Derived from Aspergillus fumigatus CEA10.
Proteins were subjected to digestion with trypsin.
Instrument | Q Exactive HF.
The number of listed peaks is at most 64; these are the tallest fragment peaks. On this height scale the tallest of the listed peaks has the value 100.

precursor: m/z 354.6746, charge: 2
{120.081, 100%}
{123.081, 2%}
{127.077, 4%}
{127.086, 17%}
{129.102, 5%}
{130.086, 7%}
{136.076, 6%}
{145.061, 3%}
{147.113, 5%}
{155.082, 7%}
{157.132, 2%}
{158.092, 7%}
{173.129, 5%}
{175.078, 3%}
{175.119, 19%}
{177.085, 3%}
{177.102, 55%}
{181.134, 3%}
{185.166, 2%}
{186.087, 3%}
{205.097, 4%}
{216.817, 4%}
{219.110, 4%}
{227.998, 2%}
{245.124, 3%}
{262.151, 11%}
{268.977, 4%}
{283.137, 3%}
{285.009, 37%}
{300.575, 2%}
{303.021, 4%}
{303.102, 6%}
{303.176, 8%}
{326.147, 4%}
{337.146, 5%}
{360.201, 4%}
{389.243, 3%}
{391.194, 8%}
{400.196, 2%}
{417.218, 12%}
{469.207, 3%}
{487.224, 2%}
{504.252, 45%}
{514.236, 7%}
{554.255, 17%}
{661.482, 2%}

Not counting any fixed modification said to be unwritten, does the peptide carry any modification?
None.

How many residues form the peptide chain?
Length: 7 residues.

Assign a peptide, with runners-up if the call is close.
{"GFSGGQR": "95%"}

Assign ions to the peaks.
y1 = 175.119; y2 = 303.176; y3 = 360.201; y4 = 417.218; y5 = 504.252; b2 = 205.097; y1-NH3 = 158.092; y4-NH3 = 400.196; y5-NH3 = 487.224; a2 = 177.102; int(SG) = 145.061; int(GQ) = 186.087; immonium F = 120.081

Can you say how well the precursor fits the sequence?
theoretical_mz=354.6748; error=-0.6 ppm.

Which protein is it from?
Acetyl-CoA carboxylase (CUT6, A0A9P8NP38), residues 1986 to 1992.

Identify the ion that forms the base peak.
For m/z 120.081, the assignment is immonium F: the immonium ion of phenylalanine.